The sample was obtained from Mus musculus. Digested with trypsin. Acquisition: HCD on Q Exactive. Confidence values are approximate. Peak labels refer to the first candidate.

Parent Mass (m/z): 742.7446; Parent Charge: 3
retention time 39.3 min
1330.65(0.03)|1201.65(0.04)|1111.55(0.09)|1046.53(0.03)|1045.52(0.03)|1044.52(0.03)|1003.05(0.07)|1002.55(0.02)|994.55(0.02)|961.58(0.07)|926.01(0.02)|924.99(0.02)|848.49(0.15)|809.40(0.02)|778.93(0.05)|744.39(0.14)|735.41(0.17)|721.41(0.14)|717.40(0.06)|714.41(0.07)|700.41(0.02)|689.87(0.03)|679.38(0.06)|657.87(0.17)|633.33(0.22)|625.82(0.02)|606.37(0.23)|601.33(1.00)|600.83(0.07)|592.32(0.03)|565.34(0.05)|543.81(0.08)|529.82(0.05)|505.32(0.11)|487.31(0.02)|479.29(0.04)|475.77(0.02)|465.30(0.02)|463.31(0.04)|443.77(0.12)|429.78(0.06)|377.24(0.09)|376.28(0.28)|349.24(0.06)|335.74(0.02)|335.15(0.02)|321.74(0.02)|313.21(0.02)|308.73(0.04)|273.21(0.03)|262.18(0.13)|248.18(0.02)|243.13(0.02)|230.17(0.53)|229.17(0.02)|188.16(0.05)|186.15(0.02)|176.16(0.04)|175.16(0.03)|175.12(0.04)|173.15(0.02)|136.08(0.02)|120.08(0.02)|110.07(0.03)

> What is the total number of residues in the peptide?
Its length is 13 residues.

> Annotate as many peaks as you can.
mz,ion
376.28,y(1) +K[TMT6plex]
505.32,y(2) +E
606.37,y(3) +T
735.41,y(4) +E
848.49,y(5) +L
961.58,y(6) +I
475.77,b(4)++
633.33,b(7)++ +AED
689.87,b(8)++ +I
487.31,y(2)-H2O
717.40,y(4)-H2O
1201.65,b(7)-CH4SO
721.41,parent-CH4SO+++
230.17,intact tag

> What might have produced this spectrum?
[TMT6plex]-M[Oxidation]K[TMT6plex]SEAEDILETEK[TMT6plex] 99%

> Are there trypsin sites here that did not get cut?
The sequence shows 1: after K2.

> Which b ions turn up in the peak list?
b4, b7 and b8.